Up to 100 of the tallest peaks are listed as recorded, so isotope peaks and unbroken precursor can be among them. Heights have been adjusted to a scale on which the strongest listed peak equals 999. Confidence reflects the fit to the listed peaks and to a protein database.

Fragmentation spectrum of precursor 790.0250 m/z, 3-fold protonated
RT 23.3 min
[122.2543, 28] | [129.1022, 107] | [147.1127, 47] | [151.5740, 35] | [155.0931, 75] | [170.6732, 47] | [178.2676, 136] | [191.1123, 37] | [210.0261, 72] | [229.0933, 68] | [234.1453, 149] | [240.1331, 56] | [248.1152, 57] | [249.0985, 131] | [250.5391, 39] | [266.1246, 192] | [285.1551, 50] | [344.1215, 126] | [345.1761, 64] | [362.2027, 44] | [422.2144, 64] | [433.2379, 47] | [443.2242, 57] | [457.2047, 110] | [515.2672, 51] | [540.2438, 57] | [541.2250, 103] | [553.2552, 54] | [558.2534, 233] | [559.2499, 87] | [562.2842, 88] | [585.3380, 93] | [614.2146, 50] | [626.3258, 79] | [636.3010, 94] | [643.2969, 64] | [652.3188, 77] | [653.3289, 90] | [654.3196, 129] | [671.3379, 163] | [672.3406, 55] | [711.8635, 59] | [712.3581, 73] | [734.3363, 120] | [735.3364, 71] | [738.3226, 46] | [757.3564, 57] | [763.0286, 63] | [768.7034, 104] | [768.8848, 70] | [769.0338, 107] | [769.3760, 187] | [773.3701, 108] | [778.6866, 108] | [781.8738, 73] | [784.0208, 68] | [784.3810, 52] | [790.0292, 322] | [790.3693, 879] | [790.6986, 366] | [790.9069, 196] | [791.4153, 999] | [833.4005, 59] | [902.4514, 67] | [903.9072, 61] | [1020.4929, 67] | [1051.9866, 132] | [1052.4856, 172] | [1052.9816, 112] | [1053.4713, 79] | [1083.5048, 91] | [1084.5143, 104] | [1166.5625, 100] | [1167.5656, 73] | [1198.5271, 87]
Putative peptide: HQGVMVGM[+15.9949]GQ[+0.9840]KDSYVGDEAQSK (65%); alternatively HQGVMVGM[+15.9949]GQKDSYVGDEAQSK isolated at M+1 (30%)
The 1 Da shift has two readings: isotope or deamidation.
What each peak is, taking the likeliest candidate: 129.1022 y1-18; 147.1127 y1; 234.1453 y2; 248.1152 b2-18; 249.0985 b2-17; 266.1246 b2; 285.1551 internal QGV; 345.1761 y3-17; 362.2027 y3; 422.2144 b4; 433.2379 y4; 457.2047 b9(2+); 553.2552 b5; 562.2842 y5; 643.2969 b12(2+); 652.3188 b6; 734.3363 y7; 735.3364 y7 isotope; 784.0208 p-18(3+); 790.0292 p(3+); 790.3693 p(3+) isotope; 790.6986 p(3+) 2nd isotope; 833.4005 y8; 903.9072 b17(2+); 1051.9866 y20(2+); 1052.4856 y20(2+) isotope; 1052.9816 y20(2+) 2nd isotope; 1083.5048 y10; 1084.5143 y10 isotope; 1198.5271 y11

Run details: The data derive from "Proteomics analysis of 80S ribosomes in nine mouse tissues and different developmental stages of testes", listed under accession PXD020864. Sample from Mus musculus. Conditions of this sample: material: brain; time: adult; extract: 80S ribosome (monosome) proteins. enzyme=trypsin. Precursors were fragmented using HCD; instrument: Orbitrap Fusion Lumos.